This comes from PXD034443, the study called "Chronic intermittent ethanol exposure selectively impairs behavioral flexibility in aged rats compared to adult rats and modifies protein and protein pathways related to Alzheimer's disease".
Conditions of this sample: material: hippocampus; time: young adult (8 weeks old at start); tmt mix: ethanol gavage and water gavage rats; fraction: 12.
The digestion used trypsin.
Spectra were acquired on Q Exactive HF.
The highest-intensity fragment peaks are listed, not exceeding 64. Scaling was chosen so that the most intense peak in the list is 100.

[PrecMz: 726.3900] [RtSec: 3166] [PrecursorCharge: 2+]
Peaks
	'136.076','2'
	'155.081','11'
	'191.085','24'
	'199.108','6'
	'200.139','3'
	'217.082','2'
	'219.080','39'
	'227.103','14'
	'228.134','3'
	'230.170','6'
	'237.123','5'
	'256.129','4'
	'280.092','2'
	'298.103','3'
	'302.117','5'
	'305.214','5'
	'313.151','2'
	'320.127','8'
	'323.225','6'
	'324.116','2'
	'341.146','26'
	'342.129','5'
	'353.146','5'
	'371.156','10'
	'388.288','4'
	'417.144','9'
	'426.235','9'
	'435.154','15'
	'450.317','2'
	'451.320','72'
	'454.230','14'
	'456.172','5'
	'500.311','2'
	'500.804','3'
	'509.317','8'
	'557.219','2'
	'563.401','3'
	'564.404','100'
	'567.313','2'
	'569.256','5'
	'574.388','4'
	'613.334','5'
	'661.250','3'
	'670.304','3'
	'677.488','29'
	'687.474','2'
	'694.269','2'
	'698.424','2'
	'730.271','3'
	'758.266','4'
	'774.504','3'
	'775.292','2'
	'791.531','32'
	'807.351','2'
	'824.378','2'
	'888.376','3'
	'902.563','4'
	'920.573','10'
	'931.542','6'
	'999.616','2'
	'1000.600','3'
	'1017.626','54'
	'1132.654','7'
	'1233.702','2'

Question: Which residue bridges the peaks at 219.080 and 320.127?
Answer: The difference is 101.047, which corresponds to threonine (T), residue mass 101.048.

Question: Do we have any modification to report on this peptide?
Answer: Yes, record oxidation on M1 and a TMTpro tag on K10.

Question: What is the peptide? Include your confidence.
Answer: M(ox)ATDPENIIK(tmtpro)
Estimated probability: 99%

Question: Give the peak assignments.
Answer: 451.320 y1 +K(tmtpro), 564.404 y2 +I, 677.488 y3 +I, 791.531 y4 +N, 920.573 y5 +E, 1017.626 y6 +P, 509.317 y6(2+), 1132.654 y7 +D, 1233.702 y8 +T, 219.080 b2 +M(ox)A, 320.127 b3 +T, 435.154 b4 +D, 661.250 b6 +PE, 775.292 b7 +N, 888.376 b8 +I, 774.504 y4-17, 902.563 y5-18, 999.616 y6-18, 1000.600 y6-17, 500.311 y6-18(2+), 500.804 y6-17(2+), 155.081 b2-64, 256.129 b3-64, 302.117 b3-18, 371.156 b4-64, 417.144 b4-18, 758.266 b7-17, 824.378 b8-64, 191.085 a2, 199.108 internal PE-28, 200.139 internal NI-28, 217.082 internal TD, 227.103 internal PE, 228.134 internal NI, 341.146 internal PEN, 342.129 internal DPE, 454.230 internal PENI, 456.172 internal DPEN, 567.313 internal PENII, 305.214 cleaved tag